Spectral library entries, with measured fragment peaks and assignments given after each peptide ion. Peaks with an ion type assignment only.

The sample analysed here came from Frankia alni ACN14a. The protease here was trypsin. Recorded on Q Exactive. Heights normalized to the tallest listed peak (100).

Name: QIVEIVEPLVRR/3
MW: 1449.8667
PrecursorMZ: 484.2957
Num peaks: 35
101.071 7 a1
102.055 10 imm. E
112.087 5 imm. R-NH3
175.119 43 y1
183.149 9 internal PL-CO
185.165 10 internal IV-CO
201.123 18 internal VE-CO
211.144 6 internal PL
213.159 7 internal IV
214.155 42 a2
215.138 14 internal EI-CO
224.139 20 b2-H2O
229.118 31 internal VE
242.150 11 b2
243.133 9 internal EI
312.204 7 y5-NH3++
320.716 73 y5++
324.192 12 b3-NH3
342.203 14 internal IVE
385.242 9 y6++
434.772 28 y7++
452.250 8 b4-H2O
453.239 5 b4-NH3
478.293 36 precursor-H2O+++
478.626 39 precursor-H2O+++ isotope
491.314 59 y8++
546.829 23 y9-H2O++
555.835 69 y9++
565.338 9 b5-H2O
605.370 100 y10++
623.400 15 y5-NH3
640.426 23 y5
661.910 6 y11++
752.440 8 y6-NH3
769.466 6 y6
Chance of being right: 99%